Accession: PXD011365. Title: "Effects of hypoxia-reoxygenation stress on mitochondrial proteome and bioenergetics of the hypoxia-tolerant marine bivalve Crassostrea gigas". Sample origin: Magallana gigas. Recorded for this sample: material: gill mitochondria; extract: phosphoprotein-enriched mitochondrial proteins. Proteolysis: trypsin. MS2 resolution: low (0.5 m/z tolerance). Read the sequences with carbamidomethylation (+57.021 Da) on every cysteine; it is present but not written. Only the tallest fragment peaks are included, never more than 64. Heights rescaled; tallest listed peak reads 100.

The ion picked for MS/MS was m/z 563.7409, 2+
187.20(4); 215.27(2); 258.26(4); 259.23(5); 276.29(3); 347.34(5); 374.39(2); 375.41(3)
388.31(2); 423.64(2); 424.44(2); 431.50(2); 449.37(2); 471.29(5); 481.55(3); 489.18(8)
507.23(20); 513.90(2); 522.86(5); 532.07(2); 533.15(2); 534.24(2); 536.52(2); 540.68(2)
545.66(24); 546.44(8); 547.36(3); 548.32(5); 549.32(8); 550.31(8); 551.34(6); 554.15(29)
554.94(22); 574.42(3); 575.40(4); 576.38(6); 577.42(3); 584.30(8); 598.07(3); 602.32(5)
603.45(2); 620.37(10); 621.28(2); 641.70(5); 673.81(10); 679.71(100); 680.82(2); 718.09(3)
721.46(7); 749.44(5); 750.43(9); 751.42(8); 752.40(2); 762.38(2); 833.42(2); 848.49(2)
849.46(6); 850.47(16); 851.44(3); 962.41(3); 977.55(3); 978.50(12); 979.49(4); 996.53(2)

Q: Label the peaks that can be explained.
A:
507.23 b4 or y4
850.47 y7
620.37 y5
721.46 y6
347.34 y3
258.26 y2-H2O
851.44 b7
962.41 b8-H2O
276.29 y2
762.38 b6-H2O
388.31 b3-H2O
621.28 y5 isotope

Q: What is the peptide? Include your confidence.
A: EM(ox)ETLCAEK [99%]